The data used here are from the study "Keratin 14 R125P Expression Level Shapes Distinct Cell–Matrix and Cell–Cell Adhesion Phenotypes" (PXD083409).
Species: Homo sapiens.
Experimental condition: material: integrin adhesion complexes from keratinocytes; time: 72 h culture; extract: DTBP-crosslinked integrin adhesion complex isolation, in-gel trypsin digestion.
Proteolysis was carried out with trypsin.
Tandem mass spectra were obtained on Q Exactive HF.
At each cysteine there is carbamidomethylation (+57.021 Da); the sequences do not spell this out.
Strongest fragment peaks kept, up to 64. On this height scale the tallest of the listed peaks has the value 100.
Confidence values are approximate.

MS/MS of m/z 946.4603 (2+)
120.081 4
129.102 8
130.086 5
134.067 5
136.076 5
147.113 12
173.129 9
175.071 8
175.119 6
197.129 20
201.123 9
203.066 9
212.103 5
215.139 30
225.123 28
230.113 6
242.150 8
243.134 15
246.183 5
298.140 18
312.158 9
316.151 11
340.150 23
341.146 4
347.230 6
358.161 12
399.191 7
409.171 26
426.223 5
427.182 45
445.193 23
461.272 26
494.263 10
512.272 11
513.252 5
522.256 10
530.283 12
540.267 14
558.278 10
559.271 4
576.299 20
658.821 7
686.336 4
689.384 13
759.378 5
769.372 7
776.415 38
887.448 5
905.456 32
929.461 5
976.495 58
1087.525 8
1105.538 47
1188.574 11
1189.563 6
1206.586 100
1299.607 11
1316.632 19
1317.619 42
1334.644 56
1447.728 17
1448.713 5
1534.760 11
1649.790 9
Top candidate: ELDSLQTEAESLDNTVK
Confidence in the match: high, 99%
Formula: C78H130N20O34; Precursor mass error: +0.1 ppm; Cleavages seen: 15 of 16; Protein match: Laminin subunit beta-1 (LAMB1, P07942); Residues: 1284-1300; Neutral mass: 1890.906 Da; Order not shown by the fragments: E1-L2
Fragment assignments: 147.11 = y1 | 246.18 = y2 | 347.23 = y3 | 461.27 = y4 | 576.30 = y5 | 689.38 = y6 | 776.42 = y7 | 905.46 = y8 | 976.50 = y9 | 1105.54 = y10 | 1206.59 = y11 | 1334.64 = y12 | 1447.73 = y13 | 1534.76 = y14 | 1649.79 = y15 | 243.13 = b2 | 358.16 = b3 | 445.19 = b4 | 558.28 = b5 | 686.34 = b6 | 1316.63 = b12 | 129.10 = y1-H2O | 130.09 = y1-NH3 | 559.27 = y5-NH3 | 887.45 = y8-H2O | 1087.53 = y10-H2O | 1188.57 = y11-H2O | 1189.56 = y11-NH3 | 1317.62 = y12-NH3 | 658.82 = y12-H2O^2 | 225.12 = b2-H2O | 340.15 = b3-H2O | 427.18 = b4-H2O | 540.27 = b5-H2O | 769.37 = b7-H2O | 1299.61 = b12-NH3 | 215.14 = a2 | 530.28 = a5 | 173.13 = internal-SL-CO | 175.07 = internal-DS-CO | 201.12 = internal-SL | 203.07 = internal-DS | 212.10 = internal-QT-H2O | 230.11 = internal-QT | 242.15 = internal-LQ | 298.14 = internal-LDS-H2O | 316.15 = internal-LDS